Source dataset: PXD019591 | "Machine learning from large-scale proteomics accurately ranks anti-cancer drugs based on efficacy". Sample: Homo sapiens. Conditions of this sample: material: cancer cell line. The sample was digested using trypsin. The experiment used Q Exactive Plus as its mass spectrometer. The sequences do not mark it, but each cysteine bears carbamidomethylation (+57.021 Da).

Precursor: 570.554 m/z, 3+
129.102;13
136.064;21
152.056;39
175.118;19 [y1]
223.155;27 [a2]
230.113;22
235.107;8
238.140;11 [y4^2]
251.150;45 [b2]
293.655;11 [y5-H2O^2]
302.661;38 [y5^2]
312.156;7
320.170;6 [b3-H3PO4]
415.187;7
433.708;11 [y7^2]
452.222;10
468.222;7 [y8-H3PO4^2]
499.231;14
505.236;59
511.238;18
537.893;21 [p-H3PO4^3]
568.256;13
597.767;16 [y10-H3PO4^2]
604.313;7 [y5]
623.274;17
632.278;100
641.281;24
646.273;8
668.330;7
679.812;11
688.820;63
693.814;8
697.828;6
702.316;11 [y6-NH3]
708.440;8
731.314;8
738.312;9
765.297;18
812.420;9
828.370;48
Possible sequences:
- HLS[+79.9663]MQS[+79.9663]FDESGRR, probability 99%
Modified residues: phosphorylation on S3 and phosphorylation on S6 | Elemental formula: C63H102N22O28P2S | Calculated monoisotopic mass: 1708.6430 Da | Bond coverage: 5 of 12 | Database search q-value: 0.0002 | From protein: Ninein (NIN, Q8N4C6) | Protein positions: 267-279 | Species: Homo sapiens | Neutral mass: 1708.640 Da | Stretches of unproven order: H1-L2, S3-S6, F7-D8, S10-R12